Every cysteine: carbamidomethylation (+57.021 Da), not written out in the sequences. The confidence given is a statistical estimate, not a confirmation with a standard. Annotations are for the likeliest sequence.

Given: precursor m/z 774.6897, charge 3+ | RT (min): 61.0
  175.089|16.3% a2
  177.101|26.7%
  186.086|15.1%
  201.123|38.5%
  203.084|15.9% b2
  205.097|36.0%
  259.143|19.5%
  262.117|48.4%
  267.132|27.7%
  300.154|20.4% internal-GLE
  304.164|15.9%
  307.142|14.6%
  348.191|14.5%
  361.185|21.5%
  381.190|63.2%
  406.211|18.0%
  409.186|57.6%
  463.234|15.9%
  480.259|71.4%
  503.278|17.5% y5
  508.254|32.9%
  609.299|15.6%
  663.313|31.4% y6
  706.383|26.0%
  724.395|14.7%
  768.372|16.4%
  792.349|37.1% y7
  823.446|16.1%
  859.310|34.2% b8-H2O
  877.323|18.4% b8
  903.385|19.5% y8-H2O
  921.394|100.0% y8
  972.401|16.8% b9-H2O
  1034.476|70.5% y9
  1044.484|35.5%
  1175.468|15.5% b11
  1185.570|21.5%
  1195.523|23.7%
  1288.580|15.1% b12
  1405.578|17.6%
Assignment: MAEDEAETIANLIEECGGLEK
Chance of being right: 90%
Mods: only the fixed ones
Precursor error: +3.0 ppm
Matched intensity: 37%
Bond coverage: 8 of 20
Organism: Canis lupus
Order taken from the database: M1-A2, E3-T8, I9-N11, G17-K21

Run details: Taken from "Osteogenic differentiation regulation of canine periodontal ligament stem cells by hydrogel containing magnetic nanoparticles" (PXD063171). Taxonomy: Canis lupus lupus. The sample: material: periodontal ligament stem cells. The enzyme used for digestion was trypsin. The peptides were measured on Q Exactive.